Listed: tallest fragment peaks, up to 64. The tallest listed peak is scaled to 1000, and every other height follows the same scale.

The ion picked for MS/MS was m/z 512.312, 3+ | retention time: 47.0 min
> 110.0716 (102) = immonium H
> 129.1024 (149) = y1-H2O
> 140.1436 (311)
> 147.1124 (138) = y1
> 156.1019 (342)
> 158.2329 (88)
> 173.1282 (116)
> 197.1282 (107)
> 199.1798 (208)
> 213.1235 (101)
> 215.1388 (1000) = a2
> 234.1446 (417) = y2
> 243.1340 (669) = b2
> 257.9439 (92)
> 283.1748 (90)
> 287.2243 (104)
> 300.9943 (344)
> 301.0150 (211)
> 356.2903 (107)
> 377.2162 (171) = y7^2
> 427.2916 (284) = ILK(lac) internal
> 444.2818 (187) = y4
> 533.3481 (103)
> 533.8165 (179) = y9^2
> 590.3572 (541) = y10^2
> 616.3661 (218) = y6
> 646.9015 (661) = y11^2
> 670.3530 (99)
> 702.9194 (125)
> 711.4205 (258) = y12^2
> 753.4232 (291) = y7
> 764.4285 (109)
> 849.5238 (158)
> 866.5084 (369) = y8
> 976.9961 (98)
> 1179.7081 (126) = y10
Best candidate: LEILK(lac)IHATPISK
Certainty: fairly confident
Monoisotopic mass: 1533.9130 Da
Share of listed intensity explained: 66%
Bonds covered: 10 of 12
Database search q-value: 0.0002
From protein: 26S proteasome regulatory subunit 10B (LOC113202027, A0A6J1RSG7)
Protein positions: 312-324
Order taken from the database: A8-T9, P10-I11

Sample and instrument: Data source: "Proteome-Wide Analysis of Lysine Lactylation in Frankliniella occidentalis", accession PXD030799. Derived from Frankliniella sp. BIOUG14947-G11. Whole thrips ground in liquid nitrogen, urea lysis, TCA precipitation, trypsin digestion, anti-L-lactyllysine antibody immunoaffinity enrichment; nanoLC reversed-phase C18, 60 min gradient, Orbitrap data-dependent MS/MS (HCD). Experimental condition: material: whole insect; extract: anti-lactyllysine immunoaffinity enrichment. The protease here was trypsin. Instrument and fragmentation method: Q Exactive HF, HCD.